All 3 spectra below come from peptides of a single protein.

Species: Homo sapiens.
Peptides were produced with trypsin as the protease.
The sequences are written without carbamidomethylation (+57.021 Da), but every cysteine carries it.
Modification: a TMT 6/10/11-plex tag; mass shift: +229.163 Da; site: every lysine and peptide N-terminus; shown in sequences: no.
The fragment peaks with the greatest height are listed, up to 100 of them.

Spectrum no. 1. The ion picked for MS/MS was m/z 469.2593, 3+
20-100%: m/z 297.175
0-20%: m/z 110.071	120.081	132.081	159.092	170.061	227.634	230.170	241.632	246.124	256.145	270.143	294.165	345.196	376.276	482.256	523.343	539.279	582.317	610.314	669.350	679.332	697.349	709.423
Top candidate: DHGASWFK 99%
Ion assignments:
m/z 110.071: H immonium
m/z 120.081: F immonium
m/z 159.092: W immonium
m/z 230.170: whole tag
m/z 241.632: b2^2
m/z 270.143: b3^2
m/z 345.196: b1
m/z 376.276: y1
m/z 482.256: b2
m/z 523.343: y2
m/z 539.279: b3
m/z 582.317: a4
m/z 610.314: b4
m/z 669.350: a5
m/z 679.332: b5-H2O
m/z 697.349: b5
m/z 709.423: y3

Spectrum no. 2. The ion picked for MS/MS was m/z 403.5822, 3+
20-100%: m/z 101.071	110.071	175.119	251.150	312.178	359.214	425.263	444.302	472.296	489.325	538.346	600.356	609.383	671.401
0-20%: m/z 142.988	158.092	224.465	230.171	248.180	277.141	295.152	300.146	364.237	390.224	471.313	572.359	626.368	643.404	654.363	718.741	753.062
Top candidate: ELQALLHR 99%
Ion assignments:
m/z 101.071: Q immonium
m/z 110.071: H immonium
m/z 158.092: y1-NH3
m/z 175.119: y1
m/z 230.171: whole tag
m/z 251.150: internal LH
m/z 295.152: y2-NH3
m/z 312.178: y2
m/z 359.214: b1
m/z 364.237: internal LLH
m/z 425.263: y3
m/z 444.302: a2
m/z 472.296: b2
m/z 538.346: y4
m/z 572.359: a3
m/z 600.356: b3
m/z 609.383: y5
m/z 654.363: b4-NH3

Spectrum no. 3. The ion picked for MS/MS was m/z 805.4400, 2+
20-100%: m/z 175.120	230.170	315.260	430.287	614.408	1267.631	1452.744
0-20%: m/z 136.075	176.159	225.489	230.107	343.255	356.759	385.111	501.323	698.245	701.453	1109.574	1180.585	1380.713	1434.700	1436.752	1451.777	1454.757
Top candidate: LSALSAGSNEYLR 99%
Ion assignments:
m/z 136.075: Y immonium
m/z 175.120: y1
m/z 230.170: whole tag
m/z 315.260: a1
m/z 343.255: b1
m/z 430.287: b2
m/z 501.323: b3
m/z 614.408: b4
m/z 701.453: b5
m/z 1109.574: y10
m/z 1180.585: y11
m/z 1267.631: y12

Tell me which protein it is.
Mitogen-activated protein kinase kinase kinase 5 (MAP3K5, Q99683).

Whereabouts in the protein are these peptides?
DHGASWFK (413-420), LSALSAGSNEYLR (951-963), ELQALLHR (1265-1272).

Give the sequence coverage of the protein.
They account for 29 of the protein's 1374 residues (2%).